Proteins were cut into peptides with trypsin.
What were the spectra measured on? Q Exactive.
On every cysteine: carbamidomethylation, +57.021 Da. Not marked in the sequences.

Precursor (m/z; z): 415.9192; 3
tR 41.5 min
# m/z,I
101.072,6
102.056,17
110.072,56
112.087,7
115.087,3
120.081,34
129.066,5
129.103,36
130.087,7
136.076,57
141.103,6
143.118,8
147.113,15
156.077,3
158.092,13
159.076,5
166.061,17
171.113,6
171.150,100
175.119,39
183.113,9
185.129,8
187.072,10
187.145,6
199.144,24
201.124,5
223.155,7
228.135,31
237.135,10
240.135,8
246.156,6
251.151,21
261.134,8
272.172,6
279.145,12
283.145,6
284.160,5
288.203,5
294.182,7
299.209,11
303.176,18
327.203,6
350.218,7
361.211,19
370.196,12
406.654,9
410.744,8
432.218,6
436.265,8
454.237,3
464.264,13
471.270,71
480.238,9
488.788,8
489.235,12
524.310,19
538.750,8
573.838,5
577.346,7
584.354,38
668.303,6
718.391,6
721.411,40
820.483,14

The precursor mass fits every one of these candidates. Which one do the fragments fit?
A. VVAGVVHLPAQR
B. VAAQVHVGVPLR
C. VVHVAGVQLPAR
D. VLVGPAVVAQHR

Option A, VVAGVVHLPAQR.

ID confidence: confident
Annotated peaks:
175.119 → y1
303.176 → y2
471.270 → y4
584.354 → y5
721.411 → y6
361.211 → y6++
820.483 → y7
410.744 → y7++
488.788 → y9++
524.310 → y10++
573.838 → y11++
199.144 → b2
327.203 → b4
158.092 → y1-NH3
454.237 → y4-NH3
171.150 → a2
299.209 → a4
129.066 → int. AG
143.118 → int. VA-CO
171.113 → int. VA
223.155 → int. HL-CO
228.135 → int. VAG
237.135 → int. VH
251.151 → int. HL
350.218 → int. VHL
101.072 → imm. Q
110.072 → imm. H
112.087 → imm. R-NH3